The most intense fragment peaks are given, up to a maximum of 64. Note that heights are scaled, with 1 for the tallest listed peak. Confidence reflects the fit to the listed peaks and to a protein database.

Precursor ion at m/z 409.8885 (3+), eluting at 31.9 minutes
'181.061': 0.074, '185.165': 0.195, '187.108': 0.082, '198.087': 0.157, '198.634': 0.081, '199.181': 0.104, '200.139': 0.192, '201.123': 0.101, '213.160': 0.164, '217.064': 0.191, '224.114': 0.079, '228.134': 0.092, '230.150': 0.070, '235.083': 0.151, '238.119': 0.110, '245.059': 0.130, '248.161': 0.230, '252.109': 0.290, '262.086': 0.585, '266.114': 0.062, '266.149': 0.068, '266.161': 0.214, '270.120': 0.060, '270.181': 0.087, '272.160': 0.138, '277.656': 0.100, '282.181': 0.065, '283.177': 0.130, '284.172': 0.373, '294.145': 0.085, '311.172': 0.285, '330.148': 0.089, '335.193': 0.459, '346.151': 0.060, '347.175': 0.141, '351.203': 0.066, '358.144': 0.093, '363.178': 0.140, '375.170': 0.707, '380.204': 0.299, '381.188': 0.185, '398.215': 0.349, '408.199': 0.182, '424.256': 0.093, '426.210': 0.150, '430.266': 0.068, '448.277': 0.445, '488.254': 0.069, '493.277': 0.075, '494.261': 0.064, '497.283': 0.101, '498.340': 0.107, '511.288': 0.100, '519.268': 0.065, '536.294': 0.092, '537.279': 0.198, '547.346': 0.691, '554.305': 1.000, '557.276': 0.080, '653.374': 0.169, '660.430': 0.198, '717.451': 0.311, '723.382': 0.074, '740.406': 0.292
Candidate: M[+15.9949]NIISVGVNHK (confidence 99%)
Modifications: oxidation on M1
Molecular formula: C52H90N16O16S
Mass error: -0.4 ppm
Intensity explained: 50%
Bond coverage: 8 of 10
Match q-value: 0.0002
Protein: Glutamyl-tRNA reductase (hemA, Q93ST4)
Residues: 1-11
Neutral mass: 1226.644 Da
Order not shown by the fragments: M1-N2, H10-K11
Interpreted peaks: 198.09 [b2-CH4SO], 245.06 [b2-NH3], 262.09 [b2], 266.16 [y2-H2O], 277.66 [y5(2+)], 284.17 [y2], 311.17 [b3-CH4SO], 347.18 [a3], 358.14 [b3-NH3], 375.17 [b3], 380.20 [y3-H2O], 381.19 [y3-NH3], 398.22 [y3], 408.20 [int. GVNH], 424.26 [b4-CH4SO], 488.25 [b4], 497.28 [y4], 511.29 [b5-CH4SO], 537.28 [y5-NH3], 554.31 [y5], 557.28 [b5-H2O], 653.37 [y6], 723.38 [y7-NH3], 740.41 [y7]
Probable second peptide in the scan: TGIVLSTK [z=2] - 248.16 [y2], 272.16 [b3], 335.19 [y3], 448.28 [y4], 547.35 [y5], 660.43 [y6], 717.45 [y7]

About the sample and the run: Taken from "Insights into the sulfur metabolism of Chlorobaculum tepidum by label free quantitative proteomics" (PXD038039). This sample is of Chlorobaculum tepidum TLS origin. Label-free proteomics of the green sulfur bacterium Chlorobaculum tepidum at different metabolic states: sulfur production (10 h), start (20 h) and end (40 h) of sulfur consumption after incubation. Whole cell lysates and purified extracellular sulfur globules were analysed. Experimental condition: material: extracellular sulfur globules; time: 40 hours post incubation. enzyme=trypsin. Tandem mass spectra were obtained by HCD.